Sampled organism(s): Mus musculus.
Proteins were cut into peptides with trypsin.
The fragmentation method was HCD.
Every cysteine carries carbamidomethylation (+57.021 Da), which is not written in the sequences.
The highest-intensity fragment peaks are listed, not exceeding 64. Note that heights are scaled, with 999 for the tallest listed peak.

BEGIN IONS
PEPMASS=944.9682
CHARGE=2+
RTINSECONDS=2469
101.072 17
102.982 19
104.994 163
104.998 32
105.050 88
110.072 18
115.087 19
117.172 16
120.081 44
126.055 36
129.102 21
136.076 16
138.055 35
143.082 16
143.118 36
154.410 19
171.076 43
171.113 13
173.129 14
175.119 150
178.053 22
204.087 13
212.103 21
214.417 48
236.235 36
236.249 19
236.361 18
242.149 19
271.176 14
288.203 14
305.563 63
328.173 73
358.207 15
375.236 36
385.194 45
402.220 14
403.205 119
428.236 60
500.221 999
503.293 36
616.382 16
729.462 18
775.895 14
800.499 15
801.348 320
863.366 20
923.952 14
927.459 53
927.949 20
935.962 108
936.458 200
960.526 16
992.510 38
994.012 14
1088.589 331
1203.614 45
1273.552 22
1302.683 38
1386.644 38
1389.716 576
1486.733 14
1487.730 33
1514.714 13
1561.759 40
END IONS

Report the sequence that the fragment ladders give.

The precursor has m/z 944.9682 and charge 2+, which gives a neutral mass of 1887.922 Da.

We read the y series from the C-terminus, starting from water plus a proton (19.018):
y1 175.119: +156.101 = R
y2 288.203: +113.084 = L/I
y3 375.236: +87.033 = S
y4 503.293: +128.057 = Q
y5 616.382: +113.089 = L/I
y6 729.462: +113.080 = L/I
y7 800.499: +71.037 = A
y8 960.526: +160.027 = C(+57.02)
y9 1088.589: +128.063 = Q
y10 1203.614: +115.025 = D
y11 1302.683: +99.069 = V
y12 1389.716: +87.033 = S
y14 1561.759: +172.043 = perhaps D + G (order unknown)
Remaining mass between the last y ion and MH+: 327.17 = residues left unassigned

Start at 1.007 (a proton) and follow the b series from the N-terminus:
b? 328.173: +327.166 = residues left unassigned
b? 385.194: +57.021 = G
b? 500.221: +115.027 = D
b? 801.348: +301.127 = residues left unassigned
b? 1273.552: +472.204 = residues left unassigned
b? 1386.644: +113.092 = L/I
b? 1514.714: +128.070 = Q
MH+ less water exceeds the last b ion by 356.20, corresponding to residues left unassigned

Result: [gap 327.166]GDSVDQCALLQSLR, incomplete where a mass is shown. I and L are not distinguished.

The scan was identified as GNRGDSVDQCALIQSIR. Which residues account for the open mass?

327.166 Da is GNR, whose residues add up to 327.166.
The peptide's calculated mass is 1887.922 Da.

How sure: 99%
Matched peaks:
  175.119 y1
  288.203 y2
  375.236 y3
  503.293 y4
  616.382 y5
  729.462 y6
  800.499 y7
  960.526 y8
  1088.589 y9
  1203.614 y10
  1302.683 y11
  1389.716 y12
  1561.759 y14
  328.173 b3
  385.194 b4
  500.221 b5
  801.348 b8
  1273.552 b12
  1386.644 b13
  1514.714 b14
  271.176 y2-NH3
  358.207 y3-NH3
  1486.733 y13-H2O
  935.962 precursor-H2O++
  936.458 precursor-NH3++
  242.149 int(IQ)
  101.072 Imm-Q